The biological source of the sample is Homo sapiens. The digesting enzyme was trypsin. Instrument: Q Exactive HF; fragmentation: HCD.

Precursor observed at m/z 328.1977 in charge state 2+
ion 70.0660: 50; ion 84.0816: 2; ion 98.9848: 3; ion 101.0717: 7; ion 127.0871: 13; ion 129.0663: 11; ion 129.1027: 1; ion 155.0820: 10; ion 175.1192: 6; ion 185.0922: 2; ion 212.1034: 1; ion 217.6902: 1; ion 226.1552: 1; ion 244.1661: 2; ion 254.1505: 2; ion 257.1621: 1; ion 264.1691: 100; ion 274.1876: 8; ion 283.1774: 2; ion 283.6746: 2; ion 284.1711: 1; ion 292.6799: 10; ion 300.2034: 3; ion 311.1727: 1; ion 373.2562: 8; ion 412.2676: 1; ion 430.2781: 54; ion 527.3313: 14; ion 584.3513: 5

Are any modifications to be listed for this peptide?
No, none to report.

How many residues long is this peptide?
It has 7 residues.

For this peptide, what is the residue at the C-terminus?
It is arginine (R).

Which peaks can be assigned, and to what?
264.17 [y5^2+], 430.28 [y4], 70.07 [imm P], 527.33 [y5], 127.09 [int(GP-CO)], 129.07 [b2], 155.08 [int(GP)], 292.68 [y6^2+], 373.26 [y3], 274.19 [y2], 101.07 [a2], 175.12 [y1], 584.35 [y6], 254.15 [int(PGV)], 311.17 [int(GPGV)], 412.27 [y4-H2O], 257.16 [y2-NH3], 212.10 [int(GPG)]

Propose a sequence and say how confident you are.
AGPGVVR
Chance of being right: 99%

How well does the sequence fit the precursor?
The deviation from the calculated m/z of 328.1979 is -0.7 ppm.

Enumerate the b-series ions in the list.
b2.